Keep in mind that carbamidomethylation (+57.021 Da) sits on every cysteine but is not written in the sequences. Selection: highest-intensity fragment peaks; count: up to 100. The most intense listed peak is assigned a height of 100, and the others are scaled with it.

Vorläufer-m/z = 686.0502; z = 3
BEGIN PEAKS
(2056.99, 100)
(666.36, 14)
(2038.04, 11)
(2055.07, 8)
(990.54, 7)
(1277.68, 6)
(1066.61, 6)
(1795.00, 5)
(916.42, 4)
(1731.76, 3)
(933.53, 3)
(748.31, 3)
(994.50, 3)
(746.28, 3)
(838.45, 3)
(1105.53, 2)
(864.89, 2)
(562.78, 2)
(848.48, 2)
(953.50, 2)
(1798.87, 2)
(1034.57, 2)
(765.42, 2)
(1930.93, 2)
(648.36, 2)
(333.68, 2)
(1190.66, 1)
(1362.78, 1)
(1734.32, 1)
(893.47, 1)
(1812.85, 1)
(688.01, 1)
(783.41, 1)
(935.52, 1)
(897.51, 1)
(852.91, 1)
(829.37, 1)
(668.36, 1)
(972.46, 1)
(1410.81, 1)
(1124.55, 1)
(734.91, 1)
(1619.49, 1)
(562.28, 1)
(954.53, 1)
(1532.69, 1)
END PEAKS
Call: YVVNLGHGILPNIPVDHAK
Match confidence: 90%
Modifications: none; Calculated monoisotopic mass: 2055.1265 Da; Precursor error: +1.1 ppm; Share of listed intensity explained: 19%; Cleavages seen: 8 of 18; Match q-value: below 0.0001; From protein: Uroporphyrinogen decarboxylase (hemE, A5FLE7); Measured neutral mass: 2055.129 Da
Labelled peaks: 333.68 (y_6++), 666.36 (y_6+), 783.41 (b_7+), 893.47 (y_8+), 897.51 (y_17++), 935.52 (b_9-H2O+), 953.50 (b_9+), 990.54 (y_9+), 1066.61 (b_10+), 1277.68 (b_12+), 1410.81 (y_13+)

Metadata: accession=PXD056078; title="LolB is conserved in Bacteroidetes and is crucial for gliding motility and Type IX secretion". The sample analysed here came from Flavobacterium johnsoniae. For digestion, trypsin was used. Instrument used: timsTOF Pro.